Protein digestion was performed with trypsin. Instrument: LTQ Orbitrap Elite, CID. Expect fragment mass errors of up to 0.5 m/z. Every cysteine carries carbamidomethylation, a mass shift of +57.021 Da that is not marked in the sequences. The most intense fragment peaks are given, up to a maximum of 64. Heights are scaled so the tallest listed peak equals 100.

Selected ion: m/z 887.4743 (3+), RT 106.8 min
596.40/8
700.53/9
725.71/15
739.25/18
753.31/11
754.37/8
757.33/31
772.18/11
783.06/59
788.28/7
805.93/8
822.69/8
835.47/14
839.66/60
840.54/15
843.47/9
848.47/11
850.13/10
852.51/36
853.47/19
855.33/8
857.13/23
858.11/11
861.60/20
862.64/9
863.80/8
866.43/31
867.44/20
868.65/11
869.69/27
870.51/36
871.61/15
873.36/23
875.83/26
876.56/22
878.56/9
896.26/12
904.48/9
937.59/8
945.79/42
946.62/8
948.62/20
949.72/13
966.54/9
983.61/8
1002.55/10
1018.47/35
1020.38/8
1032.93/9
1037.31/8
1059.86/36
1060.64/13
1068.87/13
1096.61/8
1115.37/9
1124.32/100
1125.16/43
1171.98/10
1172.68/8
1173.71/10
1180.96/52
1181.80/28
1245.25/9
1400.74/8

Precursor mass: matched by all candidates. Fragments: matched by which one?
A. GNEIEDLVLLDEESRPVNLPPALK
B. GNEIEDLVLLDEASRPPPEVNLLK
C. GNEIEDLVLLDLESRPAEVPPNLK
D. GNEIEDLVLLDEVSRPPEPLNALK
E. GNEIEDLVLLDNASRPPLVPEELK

Option A. How many b and y ions match? 17 for A, 14 for B, 15 for C, 13 for D and 14 for E.

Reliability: near certain, 99%
Fragment annotation:
y9 948.62
y11^2+ 596.40
y13^2+ 725.71
y14^2+ 783.06
y15^2+ 839.66
y16^2+ 896.26
y17^2+ 945.79
y19^2+ 1059.86
y20^2+ 1124.32
y21^2+ 1180.96
y22^2+ 1245.25
b8 870.51
b9 983.61
b10 1096.61
b15^2+ 857.13
b19^2+ 1068.87
y11-H2O 1173.71
b7-H2O 753.31
b8-H2O 852.51
b9-NH3 966.54
b8-H2O isotope 853.47
b8 isotope 871.61
y9 isotope 949.72